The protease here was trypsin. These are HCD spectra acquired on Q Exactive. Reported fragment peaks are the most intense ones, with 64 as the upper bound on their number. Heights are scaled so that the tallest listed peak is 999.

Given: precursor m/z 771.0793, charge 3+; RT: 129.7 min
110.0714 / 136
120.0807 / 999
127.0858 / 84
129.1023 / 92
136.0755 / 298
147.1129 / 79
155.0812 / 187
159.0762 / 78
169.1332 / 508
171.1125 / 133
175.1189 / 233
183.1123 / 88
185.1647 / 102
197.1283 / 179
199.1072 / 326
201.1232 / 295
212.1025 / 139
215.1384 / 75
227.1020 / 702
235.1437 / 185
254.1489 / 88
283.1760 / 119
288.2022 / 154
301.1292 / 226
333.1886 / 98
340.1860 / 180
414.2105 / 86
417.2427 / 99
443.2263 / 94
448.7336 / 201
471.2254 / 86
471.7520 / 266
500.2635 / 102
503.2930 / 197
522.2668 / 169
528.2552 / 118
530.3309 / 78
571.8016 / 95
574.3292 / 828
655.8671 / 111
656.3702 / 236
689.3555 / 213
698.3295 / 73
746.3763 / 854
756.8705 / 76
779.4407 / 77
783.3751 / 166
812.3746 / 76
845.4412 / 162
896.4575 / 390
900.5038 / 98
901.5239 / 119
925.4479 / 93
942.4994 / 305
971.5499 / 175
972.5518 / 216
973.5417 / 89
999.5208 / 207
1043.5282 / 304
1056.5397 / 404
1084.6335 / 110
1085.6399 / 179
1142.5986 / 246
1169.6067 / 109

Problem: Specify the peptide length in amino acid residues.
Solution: 23 amino acid residues.

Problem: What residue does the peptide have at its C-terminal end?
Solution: It is arginine (R).

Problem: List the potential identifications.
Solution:
1. YHINPTGLFVIGGPVGDAGLTGR - 99%

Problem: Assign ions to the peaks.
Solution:
110.0714 → imm H
120.0807 → imm F
127.0858 → int(GP-CO)
136.0755 → imm Y
155.0812 → int(GP)
159.0762 → int(TG)
169.1332 → int(PV-CO)
171.1125 → int(GL)
175.1189 → y1
197.1283 → int(PV)
199.1072 → int(PT)
212.1025 → int(NP)
215.1384 → int(LT)
254.1489 → int(GPV)
301.1292 → b2
333.1886 → y3
414.2105 → b3
448.7336 → b8²⁺
471.7520 → y10²⁺
500.2635 → y11²⁺
503.2930 → y5
522.2668 → b9²⁺
528.2552 → b4
571.8016 → b10²⁺
574.3292 → y6
689.3555 → y7
746.3763 → y8
783.3751 → b7
845.4412 → y9
896.4575 → b8
942.4994 → y10
999.5208 → y11
1043.5282 → b9
1056.5397 → y12
1142.5986 → b10

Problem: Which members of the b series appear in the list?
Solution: b2, b3, b4, b7, b8, b9 and b10.